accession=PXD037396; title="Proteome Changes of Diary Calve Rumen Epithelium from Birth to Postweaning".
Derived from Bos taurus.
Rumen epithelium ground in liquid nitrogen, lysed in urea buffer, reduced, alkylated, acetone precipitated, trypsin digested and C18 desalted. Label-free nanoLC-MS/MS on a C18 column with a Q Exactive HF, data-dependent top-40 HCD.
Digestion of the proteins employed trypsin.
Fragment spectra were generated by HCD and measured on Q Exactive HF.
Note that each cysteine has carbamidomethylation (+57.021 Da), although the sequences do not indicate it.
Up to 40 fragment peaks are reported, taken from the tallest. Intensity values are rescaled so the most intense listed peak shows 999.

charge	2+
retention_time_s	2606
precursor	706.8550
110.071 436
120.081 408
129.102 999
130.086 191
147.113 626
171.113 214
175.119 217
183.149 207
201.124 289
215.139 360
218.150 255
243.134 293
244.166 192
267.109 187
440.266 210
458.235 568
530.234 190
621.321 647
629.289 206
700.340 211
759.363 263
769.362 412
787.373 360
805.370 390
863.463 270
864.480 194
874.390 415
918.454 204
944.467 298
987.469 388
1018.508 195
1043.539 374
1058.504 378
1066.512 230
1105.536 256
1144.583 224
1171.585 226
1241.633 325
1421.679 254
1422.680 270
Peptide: GNPTVEVDLFTAK plus a sodium ion in place of a proton (+21.982 Da), site not determined
Reliability: 90%
Protein: Alpha-enolase (ENO1, Q9XSJ4); Location: 16-28; Organism: Bos taurus; Neutral mass: 1411.695 Da
Fragment assignments: 147.113 is y1; 218.150 is y2; 944.467 is y8; 1043.539 is y9; 1144.583 is y10; 1241.633 is y11; 621.321 is y11^2+; 129.102 is y1-H2O; 130.086 is y1-NH3; 201.124 is y2-NH3; 120.081 is imm. F